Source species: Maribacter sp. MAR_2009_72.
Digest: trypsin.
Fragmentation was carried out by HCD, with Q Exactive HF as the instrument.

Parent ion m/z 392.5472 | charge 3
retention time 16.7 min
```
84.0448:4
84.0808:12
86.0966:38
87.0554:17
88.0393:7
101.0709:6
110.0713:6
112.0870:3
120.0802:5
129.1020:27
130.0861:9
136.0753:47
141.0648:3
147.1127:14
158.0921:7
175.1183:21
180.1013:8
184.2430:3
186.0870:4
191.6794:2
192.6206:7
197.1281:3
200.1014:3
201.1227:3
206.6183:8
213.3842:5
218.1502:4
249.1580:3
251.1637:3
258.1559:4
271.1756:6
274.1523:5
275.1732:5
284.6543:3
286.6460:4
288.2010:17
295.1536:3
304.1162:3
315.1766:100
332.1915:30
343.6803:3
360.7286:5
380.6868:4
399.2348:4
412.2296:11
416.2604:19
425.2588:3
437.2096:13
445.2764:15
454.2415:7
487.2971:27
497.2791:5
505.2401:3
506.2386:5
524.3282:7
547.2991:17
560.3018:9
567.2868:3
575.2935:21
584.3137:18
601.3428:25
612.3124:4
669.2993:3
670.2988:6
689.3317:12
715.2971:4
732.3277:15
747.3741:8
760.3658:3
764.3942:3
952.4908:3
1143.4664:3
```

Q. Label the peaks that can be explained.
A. imm Q-NH3 = 84.0448, imm L/I = 86.0966, imm N = 87.0554, imm Q = 101.0709, imm R-NH3 = 112.0870, imm Y = 136.0753, b3^2+ = 158.0921, y1 = 175.1183, internal NA = 186.0870, internal AQ = 200.1014, b4^2+ = 206.6183, b2 = 258.1559, y2-NH3 = 271.1756, y2 = 288.2010, b3 = 315.1766, b7^2+ = 380.6868, y3-NH3 = 399.2348, b4 = 412.2296, y3 = 416.2604, y4 = 487.2971, a5 = 547.2991, b5 = 575.2935, y5-NH3 = 584.3137, y5 = 601.3428, b6 = 689.3317, y6-NH3 = 747.3741, b7 = 760.3658, y6 = 764.3942

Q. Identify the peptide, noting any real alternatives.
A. RTGPYNAQIR (confident)

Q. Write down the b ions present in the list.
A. b2, b3, b4, b5, b6 and b7.